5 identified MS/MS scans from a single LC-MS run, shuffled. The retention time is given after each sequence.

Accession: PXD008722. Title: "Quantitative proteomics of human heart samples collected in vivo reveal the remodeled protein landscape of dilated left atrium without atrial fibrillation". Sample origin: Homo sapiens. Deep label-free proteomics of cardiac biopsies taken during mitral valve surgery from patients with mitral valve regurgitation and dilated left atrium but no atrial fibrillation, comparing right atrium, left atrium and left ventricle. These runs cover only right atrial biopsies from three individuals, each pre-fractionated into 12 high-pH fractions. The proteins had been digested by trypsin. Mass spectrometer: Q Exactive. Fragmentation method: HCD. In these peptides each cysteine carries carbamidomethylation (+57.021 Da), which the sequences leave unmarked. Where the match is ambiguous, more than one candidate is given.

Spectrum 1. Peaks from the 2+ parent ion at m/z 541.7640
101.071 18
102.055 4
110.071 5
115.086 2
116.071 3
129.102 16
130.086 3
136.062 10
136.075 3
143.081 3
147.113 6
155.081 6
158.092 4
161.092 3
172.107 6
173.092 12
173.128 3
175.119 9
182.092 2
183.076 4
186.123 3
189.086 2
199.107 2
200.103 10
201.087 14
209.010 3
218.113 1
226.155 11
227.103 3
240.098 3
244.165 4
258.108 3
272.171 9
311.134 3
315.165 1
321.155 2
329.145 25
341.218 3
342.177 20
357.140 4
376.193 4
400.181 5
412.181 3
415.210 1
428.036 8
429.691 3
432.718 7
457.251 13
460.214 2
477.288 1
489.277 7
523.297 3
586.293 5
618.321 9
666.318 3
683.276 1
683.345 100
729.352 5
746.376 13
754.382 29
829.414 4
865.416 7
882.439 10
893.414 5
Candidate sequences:
1. AQ(+0.98)QAPEGQPR - 0.95
Fragment annotation: y1 (175.119) | y2 (272.171) | y4 (457.251) | y5 (586.293) | y6 (683.345) | y6^2 (342.177) | y7 (754.382) | y8 (882.439) | b2 (201.087) | b3 (329.145) | b4 (400.181) | y1-17 (158.092) | y6-17 (666.318) | y8-17 (865.416) | y8-18^2 (432.718) | b2-18 (183.076) | b3-18 (311.134) | a2 (173.092) | internal-QA-28 (172.107) | internal-PE-28 (199.107) | internal-QA (200.103) | internal-PE (227.103) | internal-Q(+0.98)Q (258.108) | internal-PEGQ (412.181) | Imm-Q (101.071) | Imm-E (102.055)
tR = 8.8 min

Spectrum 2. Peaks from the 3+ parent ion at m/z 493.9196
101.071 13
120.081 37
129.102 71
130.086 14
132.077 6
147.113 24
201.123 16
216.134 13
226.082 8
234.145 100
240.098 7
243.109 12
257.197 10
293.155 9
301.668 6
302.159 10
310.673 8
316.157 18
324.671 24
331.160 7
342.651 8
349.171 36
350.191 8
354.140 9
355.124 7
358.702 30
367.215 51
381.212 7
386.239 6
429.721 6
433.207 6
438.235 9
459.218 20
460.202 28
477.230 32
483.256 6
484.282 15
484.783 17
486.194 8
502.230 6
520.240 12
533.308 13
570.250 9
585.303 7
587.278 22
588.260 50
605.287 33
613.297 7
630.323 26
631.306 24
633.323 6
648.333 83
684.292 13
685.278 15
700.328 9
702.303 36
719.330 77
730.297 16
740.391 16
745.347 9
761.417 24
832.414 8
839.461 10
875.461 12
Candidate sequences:
1. KKEFDINQQN(+0.98)SK - 0.98
Fragment annotation: y1 (147.113) | y2 (234.145) | y3 (349.171) | y4 (477.230) | y5 (605.287) | y6 (719.330) | y7 (832.414) | b2 (257.197) | b2^2 (129.102) | b3 (386.239) | b4 (533.308) | b5 (648.333) | b5^2 (324.671) | b6 (761.417) | b6^2 (381.212) | b7 (875.461) | b7^2 (438.235) | y1-17 (130.086) | y2-18 (216.134) | y3-18 (331.160) | y4-18 (459.218) | y4-17 (460.202) | y5-18 (587.278) | y5-17 (588.260) | y6-17 (702.303) | b5-18 (630.323) | b5-17 (631.306) | b5-17^2 (316.157) | b7-17^2 (429.721) | internal-NQ (243.109) | internal-NQQN(+0.98) (486.194) | internal-KEFD (520.240) | Imm-Q (101.071) | Imm-F (120.081)
tR = 11.4 min

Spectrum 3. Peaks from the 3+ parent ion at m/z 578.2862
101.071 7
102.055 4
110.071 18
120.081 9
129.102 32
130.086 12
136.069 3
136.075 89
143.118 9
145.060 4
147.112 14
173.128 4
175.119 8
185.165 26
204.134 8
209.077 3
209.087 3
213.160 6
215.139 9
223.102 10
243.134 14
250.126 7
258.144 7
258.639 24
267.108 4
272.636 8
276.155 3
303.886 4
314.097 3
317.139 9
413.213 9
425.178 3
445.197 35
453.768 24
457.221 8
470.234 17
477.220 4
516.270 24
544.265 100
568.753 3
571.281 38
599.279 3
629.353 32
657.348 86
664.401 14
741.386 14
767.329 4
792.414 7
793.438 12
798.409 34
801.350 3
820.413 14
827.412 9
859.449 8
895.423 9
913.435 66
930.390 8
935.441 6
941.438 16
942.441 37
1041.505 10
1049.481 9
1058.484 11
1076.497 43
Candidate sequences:
1. RCQVIYN(+0.98)GGITGHEK - 0.99
Fragment annotation: y1 (147.112) | y2 (276.155) | y3 (413.213) | y4 (470.234) | y5 (571.281) | y7 (741.386) | y8 (798.409) | y9 (913.435) | y9^2 (457.221) | y10 (1076.497) | b2 (317.139) | b3 (445.197) | b3^2 (223.102) | b4 (544.265) | b4^2 (272.636) | b5 (657.348) | b6 (820.413) | b7 (935.441) | b9 (1049.481) | y1-18 (129.102) | y1-17 (130.086) | y2-18 (258.144) | y9-18 (895.423) | y10-18 (1058.484) | a4 (516.270) | a5 (629.353) | a6 (792.414) | internal-VI-28 (185.165) | internal-VI (213.160) | internal-IT (215.139) | internal-HE (267.108) | internal-TGHE (425.178) | Imm-Q (101.071) | Imm-E (102.055) | Imm-H (110.071) | Imm-Y (136.075)
tR = 20.6 min

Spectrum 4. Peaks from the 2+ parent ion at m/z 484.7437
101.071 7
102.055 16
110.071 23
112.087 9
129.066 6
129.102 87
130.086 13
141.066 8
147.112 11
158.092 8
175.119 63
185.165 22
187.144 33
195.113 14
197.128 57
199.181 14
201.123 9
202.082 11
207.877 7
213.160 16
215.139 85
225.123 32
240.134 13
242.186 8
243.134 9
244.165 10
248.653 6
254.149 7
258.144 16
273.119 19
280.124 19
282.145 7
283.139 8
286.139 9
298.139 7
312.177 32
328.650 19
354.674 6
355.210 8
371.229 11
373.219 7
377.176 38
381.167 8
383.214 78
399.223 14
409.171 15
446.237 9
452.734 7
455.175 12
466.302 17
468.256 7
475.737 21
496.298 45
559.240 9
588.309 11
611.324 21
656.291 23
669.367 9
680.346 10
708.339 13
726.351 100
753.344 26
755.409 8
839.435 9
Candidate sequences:
1. ELS(+27.99)DIAHR - 0.90
Fragment annotation: y1 (175.119) | y2 (312.177) | y3 (383.214) | y4 (496.298) | y4^2 (248.653) | y5 (611.324) | y6 (726.351) | y7 (839.435) | b2 (243.134) | y1-17 (158.092) | y6-18 (708.339) | y6-18^2 (354.674) | b2-18 (225.123) | b4-18 (455.175) | a1 (102.055) | a2 (215.139) | p-18^2 (475.737) | Imm-H (110.071) | Imm-R-17 (112.087)
tR = 18.0 min

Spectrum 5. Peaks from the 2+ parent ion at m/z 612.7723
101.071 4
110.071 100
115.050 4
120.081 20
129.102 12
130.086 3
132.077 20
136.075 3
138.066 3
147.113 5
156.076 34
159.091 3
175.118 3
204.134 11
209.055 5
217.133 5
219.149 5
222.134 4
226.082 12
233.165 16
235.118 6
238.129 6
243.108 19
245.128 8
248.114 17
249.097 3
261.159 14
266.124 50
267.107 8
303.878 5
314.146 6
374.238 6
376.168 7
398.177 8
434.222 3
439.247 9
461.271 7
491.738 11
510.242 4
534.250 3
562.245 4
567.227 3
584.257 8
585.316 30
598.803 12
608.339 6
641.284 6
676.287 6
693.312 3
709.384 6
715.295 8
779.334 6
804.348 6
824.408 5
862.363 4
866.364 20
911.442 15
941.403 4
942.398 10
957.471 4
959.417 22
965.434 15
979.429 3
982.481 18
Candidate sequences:
1. AGHPFMWNQH - 0.99
Fragment annotation: y1 (156.076) | y3 (398.177) | y4 (584.257) | y5 (715.295) | y6 (862.363) | y7 (959.417) | b3 (266.124) | b5 (510.242) | b6 (641.284) | b8 (941.403) | y1-18 (138.066) | y2-17 (267.107) | y4-17 (567.227) | y7-17 (942.398) | b3-18 (248.114) | a2 (101.071) | a3 (238.129) | internal-PF-28 (217.133) | internal-HP (235.118) | internal-NQ (243.108) | internal-PF (245.128) | internal-PFM (376.168) | internal-PFMW (562.245) | internal-PFMWN (676.287) | internal-PFMWNQ (804.348) | Imm-H (110.071) | Imm-F (120.081) | Imm-W (159.091)
tR = 26.8 min